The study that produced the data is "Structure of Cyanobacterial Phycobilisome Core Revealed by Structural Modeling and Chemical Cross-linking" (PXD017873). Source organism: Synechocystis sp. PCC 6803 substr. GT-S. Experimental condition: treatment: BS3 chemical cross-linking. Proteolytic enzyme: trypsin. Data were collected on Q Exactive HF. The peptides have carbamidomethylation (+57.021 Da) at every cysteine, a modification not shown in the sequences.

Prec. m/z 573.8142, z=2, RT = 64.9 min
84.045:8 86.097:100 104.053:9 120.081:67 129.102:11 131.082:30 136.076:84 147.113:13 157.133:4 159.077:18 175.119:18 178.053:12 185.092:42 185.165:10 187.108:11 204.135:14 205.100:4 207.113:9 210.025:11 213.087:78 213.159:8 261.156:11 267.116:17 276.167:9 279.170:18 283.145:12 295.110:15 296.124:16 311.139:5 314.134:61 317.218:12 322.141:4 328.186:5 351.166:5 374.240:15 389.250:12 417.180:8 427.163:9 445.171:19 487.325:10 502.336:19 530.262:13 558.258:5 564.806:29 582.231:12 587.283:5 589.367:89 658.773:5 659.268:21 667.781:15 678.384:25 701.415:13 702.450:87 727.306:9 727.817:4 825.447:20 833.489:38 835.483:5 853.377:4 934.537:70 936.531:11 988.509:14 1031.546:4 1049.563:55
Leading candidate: PDTMLSLLTR (prob. 0.99)
Theoretical neutral mass: 1145.6114 Da; Precursor error: +2.1 ppm; Cleavages seen: 9 of 9; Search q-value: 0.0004; Organism: Synechocystis sp.
Fragment assignments: immonium L/I 86.097, immonium M 104.053, y1 175.119, a2 185.092, b2 213.087, y2 276.167, b3-H2O 296.124, b3 314.134, y3 389.250, a4 417.180, b4-H2O 427.163, b4 445.171, y4 502.336, a5 530.262, b5 558.258, parent-H2O++ 564.806, y5 589.367, y6 702.450, y7 833.489, y8 934.537, y9-H2O 1031.546, y9 1049.563